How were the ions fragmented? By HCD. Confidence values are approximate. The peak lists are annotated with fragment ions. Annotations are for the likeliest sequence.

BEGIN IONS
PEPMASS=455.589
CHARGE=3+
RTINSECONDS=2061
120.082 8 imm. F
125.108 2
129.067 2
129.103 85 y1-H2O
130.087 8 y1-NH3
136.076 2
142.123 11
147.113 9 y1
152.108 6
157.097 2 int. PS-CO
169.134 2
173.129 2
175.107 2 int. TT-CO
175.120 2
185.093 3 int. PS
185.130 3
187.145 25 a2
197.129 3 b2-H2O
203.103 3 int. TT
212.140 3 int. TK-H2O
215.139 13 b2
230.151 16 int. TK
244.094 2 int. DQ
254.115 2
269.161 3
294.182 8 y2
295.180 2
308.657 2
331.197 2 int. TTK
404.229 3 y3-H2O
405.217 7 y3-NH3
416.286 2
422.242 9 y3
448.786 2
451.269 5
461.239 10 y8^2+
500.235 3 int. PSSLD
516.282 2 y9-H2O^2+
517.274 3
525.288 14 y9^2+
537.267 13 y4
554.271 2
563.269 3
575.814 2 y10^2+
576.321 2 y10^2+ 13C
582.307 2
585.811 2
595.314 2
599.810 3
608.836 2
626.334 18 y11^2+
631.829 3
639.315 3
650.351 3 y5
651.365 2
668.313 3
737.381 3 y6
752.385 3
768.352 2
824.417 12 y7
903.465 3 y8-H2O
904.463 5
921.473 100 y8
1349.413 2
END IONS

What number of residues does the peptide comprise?
12 residues.

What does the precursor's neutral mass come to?
Taking the proton mass 1.00728 off the m/z and then multiplying by 3 gives 1363.745 Da.

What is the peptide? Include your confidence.
LTTKPSSLDQFK
Confidence in the match: 99%

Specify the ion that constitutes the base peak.
The ion at m/z 921.473 is y8, corresponding to the last 8 residues (PSSLDQFK), charge 1+.